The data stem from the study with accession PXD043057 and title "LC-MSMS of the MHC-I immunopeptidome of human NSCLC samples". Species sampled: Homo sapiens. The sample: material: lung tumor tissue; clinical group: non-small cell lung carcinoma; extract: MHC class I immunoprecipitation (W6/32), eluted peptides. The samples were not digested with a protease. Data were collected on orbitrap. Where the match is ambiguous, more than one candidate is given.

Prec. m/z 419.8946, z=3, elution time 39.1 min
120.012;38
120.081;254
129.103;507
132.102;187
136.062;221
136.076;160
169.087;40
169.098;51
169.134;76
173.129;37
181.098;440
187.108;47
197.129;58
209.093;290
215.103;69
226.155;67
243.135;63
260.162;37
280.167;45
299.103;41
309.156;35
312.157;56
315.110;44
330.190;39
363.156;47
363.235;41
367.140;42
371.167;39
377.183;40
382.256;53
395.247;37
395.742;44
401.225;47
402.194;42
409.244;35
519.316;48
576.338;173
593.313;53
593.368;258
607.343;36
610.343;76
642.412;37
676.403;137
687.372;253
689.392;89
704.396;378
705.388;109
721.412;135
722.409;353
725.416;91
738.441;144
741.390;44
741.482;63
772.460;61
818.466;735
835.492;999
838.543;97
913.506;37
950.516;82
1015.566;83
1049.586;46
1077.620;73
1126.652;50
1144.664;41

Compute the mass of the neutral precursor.
1256.662 Da, obtained as 3 × (m/z − 1.00728).

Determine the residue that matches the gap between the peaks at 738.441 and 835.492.
The observed gap, 97.051, agrees with the residue mass of proline (P), 97.053.

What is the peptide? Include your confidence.
1. [Gln->pyro-Glu]-QPVDPKRHGQL, probability 0.99

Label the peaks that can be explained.
132.102 = y1 | 169.134 = internal PV-28 | 181.098 = a2 | 187.108 = internal VD-28 | 197.129 = internal PV | 209.093 = b2 | 215.103 = internal VD | 226.155 = internal PK | 243.135 = y2-17 | 260.162 = y2 | 280.167 = a3 | 312.157 = internal PVD | 382.256 = internal PKR | 519.316 = internal PKRH | 576.338 = internal PKRHG | 593.313 = y5-17 | 610.343 = y5 | 704.396 = internal PKRHGQ | 721.412 = y6-17 | 738.441 = y6 | 818.466 = y7-17 | 835.492 = y7 | 950.516 = y8 | 1049.586 = y9

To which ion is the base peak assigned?
m/z 835.492 is identified as y7, representing the last 7 residues (PKRHGQL), charge 1+.

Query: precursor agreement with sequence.
The error is -0.5 ppm relative to the theoretical m/z of 419.8948.